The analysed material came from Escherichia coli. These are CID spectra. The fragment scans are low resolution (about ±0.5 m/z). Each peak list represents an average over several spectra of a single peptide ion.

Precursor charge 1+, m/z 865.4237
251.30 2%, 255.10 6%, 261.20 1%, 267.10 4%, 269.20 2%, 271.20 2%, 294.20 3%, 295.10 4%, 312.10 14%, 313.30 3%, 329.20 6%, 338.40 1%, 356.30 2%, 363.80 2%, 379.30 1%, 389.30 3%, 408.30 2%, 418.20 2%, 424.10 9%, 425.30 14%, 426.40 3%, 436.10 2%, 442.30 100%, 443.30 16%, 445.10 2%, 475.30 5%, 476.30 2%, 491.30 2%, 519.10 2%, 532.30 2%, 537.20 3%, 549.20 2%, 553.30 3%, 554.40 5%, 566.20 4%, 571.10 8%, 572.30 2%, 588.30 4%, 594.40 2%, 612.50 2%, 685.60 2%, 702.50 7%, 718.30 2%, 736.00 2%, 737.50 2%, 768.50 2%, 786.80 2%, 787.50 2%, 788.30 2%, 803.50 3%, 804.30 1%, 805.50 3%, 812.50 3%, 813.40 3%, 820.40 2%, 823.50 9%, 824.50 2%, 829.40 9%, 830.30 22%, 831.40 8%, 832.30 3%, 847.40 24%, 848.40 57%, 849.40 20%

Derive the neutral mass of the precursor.
Subtract 1.00728 from the m/z and multiply the result by 1: 864.416 Da.

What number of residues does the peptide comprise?
A total of 7 residues.

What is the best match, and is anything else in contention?
- YMELGPR - very high

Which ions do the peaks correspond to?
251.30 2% ?, 255.10 6% ?, 261.20 1% ?, 267.10 4% a2, 269.20 2% ?, 271.20 2% ?, 294.20 3% ?, 295.10 4% ?, 312.10 14% y3-NH3, 313.30 3% ?, 329.20 6% ?, 338.40 1% ?, 356.30 2% ?, 363.80 2% ?, 379.30 1% ?, 389.30 3% ?, 408.30 2% ?, 418.20 2% ?, 424.10 9% b3, 425.30 14% y4-NH3, 426.40 3% y4-NH3 13C, 436.10 2% ?, 442.30 100% y4, 443.30 16% y4 13C, 445.10 2% ?, 475.30 5% ?, 476.30 2% ?, 491.30 2% ?, 519.10 2% ?, 532.30 2% ?, 537.20 3% ?, 549.20 2% ?, 553.30 3% ?, 554.40 5% ?, 566.20 4% ?, 571.10 8% ?, 572.30 2% ?, 588.30 4% ?, 594.40 2% ?, 612.50 2% ?, 685.60 2% ?, 702.50 7% ?, 718.30 2% ?, 736.00 2% ?, 737.50 2% ?, 768.50 2% ?, 786.80 2% ?, 787.50 2% ?, 788.30 2% ?, 803.50 3% ?, 804.30 1% ?, 805.50 3% ?, 812.50 3% ?, 813.40 3% ?, 820.40 2% ?, 823.50 9% ?, 824.50 2% ?, 829.40 9% ?, 830.30 22% ?, 831.40 8% ?, 832.30 3% ?, 847.40 24% precursor-H2O, 848.40 57% precursor-NH3, 849.40 20% ?

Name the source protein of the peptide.
Fumarate reductase flavoprotein subunit (frdA, P00363), residues 282 to 288.

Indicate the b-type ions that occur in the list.
b3.